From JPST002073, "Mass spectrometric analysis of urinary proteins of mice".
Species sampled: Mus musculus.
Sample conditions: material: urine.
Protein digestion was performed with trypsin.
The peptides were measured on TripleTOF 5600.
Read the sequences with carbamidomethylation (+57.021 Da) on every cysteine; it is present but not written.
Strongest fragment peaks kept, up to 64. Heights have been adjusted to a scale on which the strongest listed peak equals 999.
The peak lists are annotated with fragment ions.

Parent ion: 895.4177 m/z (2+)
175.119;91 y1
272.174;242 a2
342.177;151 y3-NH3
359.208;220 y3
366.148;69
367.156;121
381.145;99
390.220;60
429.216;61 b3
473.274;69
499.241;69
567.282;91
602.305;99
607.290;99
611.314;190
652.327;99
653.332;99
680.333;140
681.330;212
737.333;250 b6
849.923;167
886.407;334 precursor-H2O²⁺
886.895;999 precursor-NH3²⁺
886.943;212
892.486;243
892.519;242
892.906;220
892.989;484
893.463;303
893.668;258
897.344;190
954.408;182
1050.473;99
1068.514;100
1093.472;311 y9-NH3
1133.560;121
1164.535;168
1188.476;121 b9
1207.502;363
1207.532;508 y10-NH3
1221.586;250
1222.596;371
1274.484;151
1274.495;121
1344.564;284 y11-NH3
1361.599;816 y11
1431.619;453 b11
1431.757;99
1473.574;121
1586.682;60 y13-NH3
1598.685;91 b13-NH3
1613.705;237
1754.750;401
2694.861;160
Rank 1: WIEHNGYCQSRPSR
Certainty: fairly high, 90%
Molecular formula: C76H112N26O23S
Cleavages seen: 5 of 13
From protein: Retinol-binding protein 4 (Rbp4, Q00724)
Location: 185-198
Precursor neutral mass: 1788.821 Da
Order taken from the database: W1-E3, H4-G6, Y7-Q9, S10-R11, P12-S13